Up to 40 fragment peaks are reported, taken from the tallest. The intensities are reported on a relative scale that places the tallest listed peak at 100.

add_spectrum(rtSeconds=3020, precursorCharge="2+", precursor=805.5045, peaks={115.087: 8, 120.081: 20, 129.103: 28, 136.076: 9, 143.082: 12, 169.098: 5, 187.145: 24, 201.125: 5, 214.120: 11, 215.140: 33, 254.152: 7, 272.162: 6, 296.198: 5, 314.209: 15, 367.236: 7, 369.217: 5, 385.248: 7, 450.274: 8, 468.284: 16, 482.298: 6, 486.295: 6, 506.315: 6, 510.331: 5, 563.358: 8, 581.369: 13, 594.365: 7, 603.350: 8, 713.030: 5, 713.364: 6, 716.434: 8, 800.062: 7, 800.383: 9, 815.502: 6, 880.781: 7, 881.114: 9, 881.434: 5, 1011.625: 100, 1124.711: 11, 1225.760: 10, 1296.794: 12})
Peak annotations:
603.35,y6
716.43,y7
815.50,y8
1011.63,y10
506.32,y10++
1124.71,y11
1225.76,y12
1296.79,y13
215.14,b2
314.21,b3
385.25,b4
486.30,b5
129.10,y1-H2O
296.20,b3-H2O
367.24,b4-H2O
468.28,b5-H2O
581.37,b6-H2O
187.15,a2
254.15,int(VAT-H2O)
272.16,int(VAT)
594.37,int(PVVLNA)
Best match: TLVATLPVVLNALTGK [high]
Elemental formula: C74H132N18O21
Calculated mass: 1608.9814 Da
Precursor error: +8.1 ppm
Bonds covered: 8 of 15
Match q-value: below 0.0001
Protein: Protein translocase subunit SecA (secA, Q72DV4)
Residues: 109-124
Protein's organism: Nitratidesulfovibrio vulgaris
Order not shown by the fragments: T1-L2, P7-V8, N11-K16

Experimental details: Species listed for the study: Nitratidesulfovibrio vulgaris str. Hildenborough and Methanococcus maripaludis S2. Experimental condition: material: whole cells; medium: CCMA medium, anaerobic, 37 °C; time: stationary phase. Digestion of the proteins employed trypsin. MS2 spectra: HCD, acquired on Orbitrap Exploris 480.